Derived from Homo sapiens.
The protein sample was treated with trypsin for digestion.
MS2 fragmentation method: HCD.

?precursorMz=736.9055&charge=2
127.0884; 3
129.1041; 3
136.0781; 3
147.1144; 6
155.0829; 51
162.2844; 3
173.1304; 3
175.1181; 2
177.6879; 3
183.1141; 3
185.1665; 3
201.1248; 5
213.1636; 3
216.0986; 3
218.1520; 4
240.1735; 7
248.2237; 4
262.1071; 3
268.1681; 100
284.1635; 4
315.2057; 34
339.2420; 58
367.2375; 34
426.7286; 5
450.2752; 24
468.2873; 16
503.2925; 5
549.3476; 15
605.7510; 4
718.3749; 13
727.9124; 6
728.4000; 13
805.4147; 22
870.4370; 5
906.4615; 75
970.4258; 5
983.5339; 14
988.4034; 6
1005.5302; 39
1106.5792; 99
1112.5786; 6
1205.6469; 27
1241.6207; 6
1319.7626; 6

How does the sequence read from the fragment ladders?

The precursor at m/z 736.9055 with charge 2+ has a neutral mass of 1471.796 Da.

y ladder, read from the C-terminal end, beginning with water plus a proton (19.018):
y1 147.1144: +128.0966 = K
y2 218.1520: +71.0376 = A
y3 315.2057: +97.0537 = P
y5 503.2925: +188.0868 = a gap that may be S + T (this step gives no order)
y7 718.3749: +215.0824 = a gap that may be N + T, or Q + S (this step gives no order)
y8 805.4147: +87.0398 = S
y9 906.4615: +101.0468 = T
y10 1005.5302: +99.0687 = V
y11 1106.5792: +101.0490 = T
y12 1205.6469: +99.0677 = V
MH+ minus the last y ion: 267.16 = residues not identified by this step

In the b series, reading runs from the N-terminus and begins at a proton (1.007):
b2 155.0829: +154.0756 = a gap that may be G + P (this step gives no order)
b3 268.1681: +113.0852 = L/I
b4 367.2375: +99.0694 = V
b5 468.2873: +101.0498 = T

So far the sequence reads {154.0756}LVTVTS{215.0824}{188.0868}PAK, with masses in place of the unread parts. Each L may be isoleucine.

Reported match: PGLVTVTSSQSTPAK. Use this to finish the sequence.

154.0756: PG, 154.074 by calculation
215.0824: SQ, 215.091 by calculation
188.0868: ST, 188.080 by calculation
Peptide mass: 1471.788 Da (calculated).

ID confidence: very high, 99%
Assigned peaks: [(127.0884, "a2"), (129.1041, "y1-H2O"), (147.1144, "y1"), (155.0829, "b2"), (185.1665, "int LV-CO"), (201.1248, "y2-NH3"), (213.1636, "int LV"), (216.0986, "int SQ"), (218.1520, "y2"), (240.1735, "a3"), (268.1681, "b3"), (315.2057, "y3"), (339.2420, "a4"), (367.2375, "b4"), (450.2752, "b5-H2O"), (468.2873, "b5"), (503.2925, "y5"), (549.3476, "b6-H2O"), (718.3749, "y7"), (728.4000, "prec-NH3^2"), (805.4147, "y8"), (906.4615, "y9"), (1005.5302, "y10"), (1106.5792, "y11"), (1205.6469, "y12")]